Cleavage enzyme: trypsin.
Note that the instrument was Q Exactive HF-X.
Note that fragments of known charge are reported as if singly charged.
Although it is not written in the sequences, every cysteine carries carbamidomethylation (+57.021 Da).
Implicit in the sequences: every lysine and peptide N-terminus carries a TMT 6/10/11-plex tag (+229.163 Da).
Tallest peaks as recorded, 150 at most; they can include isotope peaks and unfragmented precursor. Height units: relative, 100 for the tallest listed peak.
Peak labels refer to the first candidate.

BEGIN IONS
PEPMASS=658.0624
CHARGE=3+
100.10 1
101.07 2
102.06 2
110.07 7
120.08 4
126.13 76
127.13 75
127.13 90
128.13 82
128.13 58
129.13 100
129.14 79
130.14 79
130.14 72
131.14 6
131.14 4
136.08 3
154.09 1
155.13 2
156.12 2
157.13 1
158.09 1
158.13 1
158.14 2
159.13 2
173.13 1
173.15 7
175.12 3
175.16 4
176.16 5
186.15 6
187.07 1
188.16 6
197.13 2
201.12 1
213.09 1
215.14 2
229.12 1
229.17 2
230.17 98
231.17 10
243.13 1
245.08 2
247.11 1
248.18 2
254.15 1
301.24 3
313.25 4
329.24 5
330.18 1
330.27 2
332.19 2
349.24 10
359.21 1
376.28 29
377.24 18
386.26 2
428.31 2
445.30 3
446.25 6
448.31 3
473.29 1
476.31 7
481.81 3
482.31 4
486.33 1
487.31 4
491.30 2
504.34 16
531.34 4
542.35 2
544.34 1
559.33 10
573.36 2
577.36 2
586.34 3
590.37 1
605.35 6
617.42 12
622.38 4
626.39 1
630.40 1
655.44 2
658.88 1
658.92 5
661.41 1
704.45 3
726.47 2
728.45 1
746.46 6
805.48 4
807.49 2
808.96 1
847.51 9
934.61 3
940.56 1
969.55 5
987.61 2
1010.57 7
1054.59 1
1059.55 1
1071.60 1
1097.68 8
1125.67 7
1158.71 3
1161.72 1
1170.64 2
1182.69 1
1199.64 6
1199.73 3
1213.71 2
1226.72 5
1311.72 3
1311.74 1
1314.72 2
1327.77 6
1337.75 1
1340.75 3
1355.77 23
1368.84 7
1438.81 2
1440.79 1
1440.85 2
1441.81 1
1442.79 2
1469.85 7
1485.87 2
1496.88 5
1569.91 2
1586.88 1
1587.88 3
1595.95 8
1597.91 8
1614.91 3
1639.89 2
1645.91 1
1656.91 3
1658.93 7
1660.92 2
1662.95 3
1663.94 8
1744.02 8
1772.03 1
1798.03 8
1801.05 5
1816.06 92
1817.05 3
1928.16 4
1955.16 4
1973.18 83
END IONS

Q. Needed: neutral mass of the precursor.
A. 1971.165 Da, obtained as 3 × (m/z − 1.00728).

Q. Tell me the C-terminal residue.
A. Residue: lysine (K).

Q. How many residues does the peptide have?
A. Number of residues: 10.

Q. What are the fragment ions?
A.
y1: 376.28
y2: 504.34
y3: 617.42
y4: 746.46
y5: 847.51
y6: 1010.57
y8: 1496.88
y9: 1595.95
b1: 377.24
b2: 476.31
b3: 605.35
b4²⁺: 481.81
b5: 1125.67
b6: 1226.72
b7: 1355.77
y2-H2O: 486.33
y2-NH3: 487.31
y4-H2O: 728.45
b4-NH3²⁺: 473.29
b7-H2O: 1337.75
a1: 349.24
a2: 448.31
a3: 577.36
a5: 1097.68
a7: 1327.77
int(KYT): 622.38
immonium Q: 101.07
immonium E: 102.06
immonium F: 120.08
immonium Y: 136.08
tag ion: 230.17
reporter ion: 126.13
reporter ion: 127.13
reporter ion: 127.13
reporter ion: 128.13
reporter ion: 128.13
reporter ion: 129.13
reporter ion: 129.14
reporter ion: 130.14
reporter ion: 130.14
reporter ion: 131.14
reporter ion: 131.14
tag ion M+1: 231.17
b4²⁺ M+1: 482.31

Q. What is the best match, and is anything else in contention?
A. FVEKYTELQK
Estimated probability: 0.99

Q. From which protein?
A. Small ribosomal subunit protein mS23 (MRPS23, Q9Y3D9), residues 99 to 108.

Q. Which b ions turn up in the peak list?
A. b1, b2, b3, b4, b5, b6 and b7.